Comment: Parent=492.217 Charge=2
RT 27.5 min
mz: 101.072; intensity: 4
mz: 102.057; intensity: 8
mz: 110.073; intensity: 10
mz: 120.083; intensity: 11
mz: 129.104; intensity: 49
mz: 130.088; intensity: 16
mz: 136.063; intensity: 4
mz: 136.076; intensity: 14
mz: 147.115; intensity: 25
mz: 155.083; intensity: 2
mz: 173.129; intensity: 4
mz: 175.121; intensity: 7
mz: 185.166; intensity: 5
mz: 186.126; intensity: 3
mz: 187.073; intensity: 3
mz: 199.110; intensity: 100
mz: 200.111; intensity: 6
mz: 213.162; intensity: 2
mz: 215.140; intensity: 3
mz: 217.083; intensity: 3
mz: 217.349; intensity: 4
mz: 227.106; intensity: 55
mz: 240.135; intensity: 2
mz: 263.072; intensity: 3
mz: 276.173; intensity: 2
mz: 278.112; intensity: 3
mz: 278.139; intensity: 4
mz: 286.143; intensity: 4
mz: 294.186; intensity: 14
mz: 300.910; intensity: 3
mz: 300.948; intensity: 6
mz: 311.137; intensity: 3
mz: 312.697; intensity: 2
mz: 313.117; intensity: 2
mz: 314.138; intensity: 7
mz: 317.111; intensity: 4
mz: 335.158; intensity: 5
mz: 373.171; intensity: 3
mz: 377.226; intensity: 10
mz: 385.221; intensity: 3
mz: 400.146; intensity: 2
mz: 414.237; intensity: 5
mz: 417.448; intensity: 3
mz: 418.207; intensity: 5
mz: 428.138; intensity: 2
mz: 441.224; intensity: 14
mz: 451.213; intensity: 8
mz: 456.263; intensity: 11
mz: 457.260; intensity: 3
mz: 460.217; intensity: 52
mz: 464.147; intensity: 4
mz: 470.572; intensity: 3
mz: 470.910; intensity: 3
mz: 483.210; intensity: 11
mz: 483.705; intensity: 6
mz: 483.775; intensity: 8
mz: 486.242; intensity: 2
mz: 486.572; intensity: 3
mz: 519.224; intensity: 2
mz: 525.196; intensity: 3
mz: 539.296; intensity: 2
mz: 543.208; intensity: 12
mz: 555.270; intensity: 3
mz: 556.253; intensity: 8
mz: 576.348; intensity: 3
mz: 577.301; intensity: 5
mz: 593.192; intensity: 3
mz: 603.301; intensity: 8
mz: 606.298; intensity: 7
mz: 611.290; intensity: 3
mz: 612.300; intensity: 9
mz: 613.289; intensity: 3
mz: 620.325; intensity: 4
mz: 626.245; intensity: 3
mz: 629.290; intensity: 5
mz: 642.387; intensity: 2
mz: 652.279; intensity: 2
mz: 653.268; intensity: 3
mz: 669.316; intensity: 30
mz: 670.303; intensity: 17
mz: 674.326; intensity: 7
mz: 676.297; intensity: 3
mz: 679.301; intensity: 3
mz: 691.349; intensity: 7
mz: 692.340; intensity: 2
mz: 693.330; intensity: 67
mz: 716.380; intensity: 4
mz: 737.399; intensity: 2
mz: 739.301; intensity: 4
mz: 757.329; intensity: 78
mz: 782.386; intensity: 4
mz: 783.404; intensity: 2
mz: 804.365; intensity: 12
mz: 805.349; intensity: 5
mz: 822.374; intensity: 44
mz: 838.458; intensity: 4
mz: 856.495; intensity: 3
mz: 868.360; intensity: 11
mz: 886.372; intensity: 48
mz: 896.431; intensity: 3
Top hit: PESNDM[Oxidation]FK, probability 99%
Theoretical neutral mass: 982.4066 Da
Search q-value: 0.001
Protein: UPF0342 protein RAK27_15575 (RAK27_15575, A0AAW9JTA1)
Protein's organism: Carnobacterium maltaromaticum
Precursor neutral mass: 982.419 Da
Peak identities: 102.06 is immonium E; 120.08 is immonium F; 129.10 is y1-18; 130.09 is y1-17; 147.12 is y1; 199.11 is a2; 200.11 is a2 iso1; 217.08 is int ES; 227.11 is b2; 263.07 is int DM[Oxidation]; 276.17 is y2-18; 286.14 is a3; 294.19 is y2; 314.14 is b3; 317.11 is int SND; 377.23 is y3-64; 441.22 is y3; 460.22 is p-64(2+); 483.21 is p-18(2+); 483.71 is p-17(2+); 525.20 is b5-18; 543.21 is b5; 556.25 is y4; 606.30 is y5-64; 652.28 is y5-18; 653.27 is y5-17; 670.30 is y5; 693.33 is y6-64; 757.33 is y6; 822.37 is y7-64; 868.36 is y7-18; 886.37 is y7

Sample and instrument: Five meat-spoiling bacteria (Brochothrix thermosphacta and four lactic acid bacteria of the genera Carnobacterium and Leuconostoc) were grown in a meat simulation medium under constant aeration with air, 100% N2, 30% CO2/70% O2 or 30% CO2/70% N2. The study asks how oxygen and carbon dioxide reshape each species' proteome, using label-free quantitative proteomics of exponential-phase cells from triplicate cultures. Experimental condition: material: bacterial cells; medium: meat simulation medium; time: exponential growth phase. The digesting enzyme was trypsin. Instrument = Q Exactive HF-X; fragmentation = HCD.